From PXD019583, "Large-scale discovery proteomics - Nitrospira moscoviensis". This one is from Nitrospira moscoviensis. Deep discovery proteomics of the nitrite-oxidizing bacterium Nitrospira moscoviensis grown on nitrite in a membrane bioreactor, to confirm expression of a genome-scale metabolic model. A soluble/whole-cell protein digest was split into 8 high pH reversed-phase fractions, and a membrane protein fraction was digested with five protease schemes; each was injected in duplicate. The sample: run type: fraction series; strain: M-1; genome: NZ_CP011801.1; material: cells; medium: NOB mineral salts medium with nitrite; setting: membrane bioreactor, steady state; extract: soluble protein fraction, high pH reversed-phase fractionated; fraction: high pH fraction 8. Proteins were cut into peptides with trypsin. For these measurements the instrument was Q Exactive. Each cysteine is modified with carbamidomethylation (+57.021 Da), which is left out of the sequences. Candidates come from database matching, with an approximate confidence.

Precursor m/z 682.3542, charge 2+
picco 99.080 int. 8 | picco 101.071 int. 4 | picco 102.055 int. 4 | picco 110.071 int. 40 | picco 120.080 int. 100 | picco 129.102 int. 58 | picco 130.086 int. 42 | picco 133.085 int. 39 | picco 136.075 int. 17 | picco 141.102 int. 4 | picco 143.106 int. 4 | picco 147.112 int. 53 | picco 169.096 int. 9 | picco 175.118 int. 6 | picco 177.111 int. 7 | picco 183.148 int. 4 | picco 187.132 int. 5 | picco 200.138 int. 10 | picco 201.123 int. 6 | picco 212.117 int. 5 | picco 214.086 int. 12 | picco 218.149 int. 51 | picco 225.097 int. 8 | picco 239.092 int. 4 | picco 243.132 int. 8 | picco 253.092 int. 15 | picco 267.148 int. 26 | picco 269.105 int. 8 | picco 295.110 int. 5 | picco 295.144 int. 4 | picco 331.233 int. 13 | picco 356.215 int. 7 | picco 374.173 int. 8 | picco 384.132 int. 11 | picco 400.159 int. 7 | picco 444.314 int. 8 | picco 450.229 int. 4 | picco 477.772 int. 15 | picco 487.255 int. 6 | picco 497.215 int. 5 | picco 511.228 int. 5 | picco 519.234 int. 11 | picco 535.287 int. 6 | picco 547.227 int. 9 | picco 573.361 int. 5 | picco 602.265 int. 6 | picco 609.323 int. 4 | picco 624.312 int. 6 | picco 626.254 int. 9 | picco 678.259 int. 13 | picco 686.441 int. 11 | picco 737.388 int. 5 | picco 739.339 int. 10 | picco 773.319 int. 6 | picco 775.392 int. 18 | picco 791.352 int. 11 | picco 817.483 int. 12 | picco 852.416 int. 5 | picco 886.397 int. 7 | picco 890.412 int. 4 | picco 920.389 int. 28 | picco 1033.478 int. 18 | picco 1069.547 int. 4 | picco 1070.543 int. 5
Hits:
1) FFDHMLELLAK (0.99)
Chemical formula: C65H98N14O16S | Monoisotopic mass: 1362.7006 Da | Mass error: -4.9 ppm | Share of listed intensity explained: 72% | Backbone bonds with an ion: 9 of 10 | From protein: Imidazoleglycerol-phosphate dehydratase (hisB, A0A0K2G8G2) | Taxon: Nitrospira moscoviensis | Neutral mass: 1362.694 Da
Explained peaks:
picco 99.080 int. 8 "n/a" | picco 101.071 int. 4 "n/a" | picco 102.055 int. 4 "E immonium" | picco 110.071 int. 40 "H immonium" | picco 120.080 int. 100 "F immonium" | picco 129.102 int. 58 "y1-18" | picco 130.086 int. 42 "y1-17" | picco 133.085 int. 39 "n/a" | picco 136.075 int. 17 "n/a" | picco 141.102 int. 4 "n/a" | picco 143.106 int. 4 "n/a" | picco 147.112 int. 53 "y1" | picco 169.096 int. 9 "n/a" | picco 175.118 int. 6 "n/a" | picco 177.111 int. 7 "n/a" | picco 183.148 int. 4 "n/a" | picco 187.132 int. 5 "n/a" | picco 200.138 int. 10 "y2-18" | picco 201.123 int. 6 "y2-17" | picco 212.117 int. 5 "n/a" | picco 214.086 int. 12 "n/a" | picco 218.149 int. 51 "y2" | picco 225.097 int. 8 "int. DH-28" | picco 239.092 int. 4 "n/a" | picco 243.132 int. 8 "int. LE" | picco 253.092 int. 15 "int. DH" | picco 267.148 int. 26 "a2" | picco 269.105 int. 8 "int. HM" | picco 295.110 int. 5 "n/a" | picco 295.144 int. 4 "b2" | picco 331.233 int. 13 "y3" | picco 356.215 int. 7 "int. LEL" | picco 374.173 int. 8 "int. MLE" | picco 384.132 int. 11 "int. DHM" | picco 400.159 int. 7 "int. FDH" | picco 444.314 int. 8 "y4" | picco 450.229 int. 4 "n/a" | picco 477.772 int. 15 "y8^2" | picco 487.255 int. 6 "int. MLEL" | picco 497.215 int. 5 "int. DHML" | picco 511.228 int. 5 "int. HMLE" | picco 519.234 int. 11 "a4" | picco 535.287 int. 6 "y9^2" | picco 547.227 int. 9 "b4" | picco 573.361 int. 5 "y5" | picco 602.265 int. 6 "n/a" | picco 609.323 int. 4 "n/a" | picco 624.312 int. 6 "n/a" | picco 626.254 int. 9 "n/a" | picco 678.259 int. 13 "n/a" | picco 686.441 int. 11 "y6" | picco 737.388 int. 5 "n/a" | picco 739.339 int. 10 "n/a" | picco 773.319 int. 6 "n/a" | picco 775.392 int. 18 "n/a" | picco 791.352 int. 11 "b6" | picco 817.483 int. 12 "y7" | picco 852.416 int. 5 "n/a" | picco 886.397 int. 7 "n/a" | picco 890.412 int. 4 "n/a" | picco 920.389 int. 28 "b7" | picco 1033.478 int. 18 "b8" | picco 1069.547 int. 4 "n/a" | picco 1070.543 int. 5 "n/a"